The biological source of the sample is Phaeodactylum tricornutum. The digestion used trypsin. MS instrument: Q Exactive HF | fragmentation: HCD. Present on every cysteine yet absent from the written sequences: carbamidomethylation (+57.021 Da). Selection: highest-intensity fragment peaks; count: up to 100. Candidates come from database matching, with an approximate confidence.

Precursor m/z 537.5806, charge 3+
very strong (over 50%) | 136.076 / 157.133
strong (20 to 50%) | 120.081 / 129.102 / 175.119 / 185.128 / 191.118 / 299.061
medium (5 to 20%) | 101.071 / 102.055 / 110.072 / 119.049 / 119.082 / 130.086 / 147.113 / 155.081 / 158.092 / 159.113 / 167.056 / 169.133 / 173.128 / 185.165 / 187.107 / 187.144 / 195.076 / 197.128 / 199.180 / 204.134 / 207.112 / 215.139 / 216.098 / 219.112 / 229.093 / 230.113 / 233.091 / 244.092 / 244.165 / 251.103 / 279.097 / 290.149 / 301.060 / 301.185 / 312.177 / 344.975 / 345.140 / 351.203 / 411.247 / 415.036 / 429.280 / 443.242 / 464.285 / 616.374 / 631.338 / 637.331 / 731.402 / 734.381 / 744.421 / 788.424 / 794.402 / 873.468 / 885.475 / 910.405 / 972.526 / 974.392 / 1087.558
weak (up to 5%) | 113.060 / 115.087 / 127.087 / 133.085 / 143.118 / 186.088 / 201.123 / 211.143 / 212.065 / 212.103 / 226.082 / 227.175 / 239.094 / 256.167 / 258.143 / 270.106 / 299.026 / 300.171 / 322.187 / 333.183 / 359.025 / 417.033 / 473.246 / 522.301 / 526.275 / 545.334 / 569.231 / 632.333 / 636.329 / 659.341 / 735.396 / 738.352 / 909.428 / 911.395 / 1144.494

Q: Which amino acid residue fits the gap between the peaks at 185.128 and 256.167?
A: The match is alanine (A): gap 71.039, residue mass 71.037.

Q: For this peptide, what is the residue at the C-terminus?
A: Arginine [R].

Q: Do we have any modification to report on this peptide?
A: Yes, record oxidation on M10.

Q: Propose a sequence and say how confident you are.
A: ALAFAYGDEM[+15.9949]DVHR
Reliability: firm, 99%

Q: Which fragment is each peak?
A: {"y(1)": 175.119, "y(2)": 312.177, "y(3)": 411.247, "y(4)": 526.275, "y(8)": 974.392, "y(9)^2": 569.231, "b(2)": 185.128, "b(3)": 256.167, "b(6)": 637.331, "y(1)-NH3": 158.092, "y(6)-CH4SO": 738.352, "y(8)-CH4SO": 910.405, "y(10)-CH4SO": 1144.494, "a(2)": 157.133, "AFA internal": 290.149, "immonium E": 102.055, "immonium H": 110.072, "immonium F": 120.081, "immonium Y": 136.076}
Likely co-fragmented peptide: SVPGDAGSLLR, 2+, precursor 536.29. Ions: b(2) 187.107, y(6) 616.374, y(7) 731.402, y(8) 788.424, y(9) 885.475